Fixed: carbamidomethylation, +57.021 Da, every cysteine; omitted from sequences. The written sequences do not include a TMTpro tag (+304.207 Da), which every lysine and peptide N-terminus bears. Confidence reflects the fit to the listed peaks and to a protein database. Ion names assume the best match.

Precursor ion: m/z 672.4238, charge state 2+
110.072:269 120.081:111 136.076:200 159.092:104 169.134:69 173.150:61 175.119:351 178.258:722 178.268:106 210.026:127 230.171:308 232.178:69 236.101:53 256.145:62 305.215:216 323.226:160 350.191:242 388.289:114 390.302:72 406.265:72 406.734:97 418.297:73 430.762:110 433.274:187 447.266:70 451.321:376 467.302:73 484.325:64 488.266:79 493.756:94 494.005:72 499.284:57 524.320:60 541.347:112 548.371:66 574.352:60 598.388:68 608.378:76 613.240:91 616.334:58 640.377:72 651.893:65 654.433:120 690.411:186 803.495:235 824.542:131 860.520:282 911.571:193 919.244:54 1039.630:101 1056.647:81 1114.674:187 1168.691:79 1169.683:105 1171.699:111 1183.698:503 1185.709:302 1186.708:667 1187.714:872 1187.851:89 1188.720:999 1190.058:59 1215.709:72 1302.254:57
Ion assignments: 175.12 is y1, 484.33 is y4, 541.35 is y5, 654.43 is y6, 824.54 is y8, 911.57 is y9, 433.27 is b1, 690.41 is b4, 803.50 is b5, 860.52 is b6, 1056.65 is b8, 467.30 is y4-NH3, 524.32 is y5-NH3, 305.22 is tag ion
Best match: QSGILGPVIR
Match confidence: near certain, 99%
Lower-ranked matches: -
Modifications: only the fixed ones
Mass error: +5.4 ppm
Share of listed intensity explained: 21%
Species: Mus musculus
Measured neutral mass: 1342.833 Da

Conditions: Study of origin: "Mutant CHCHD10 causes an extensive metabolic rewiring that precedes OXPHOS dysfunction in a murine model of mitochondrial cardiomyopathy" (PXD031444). Source organism: Mus musculus. Recorded for this sample: material: heart. Enzyme: trypsin. MS/MS on Orbitrap Fusion Lumos, fragmentation by HCD.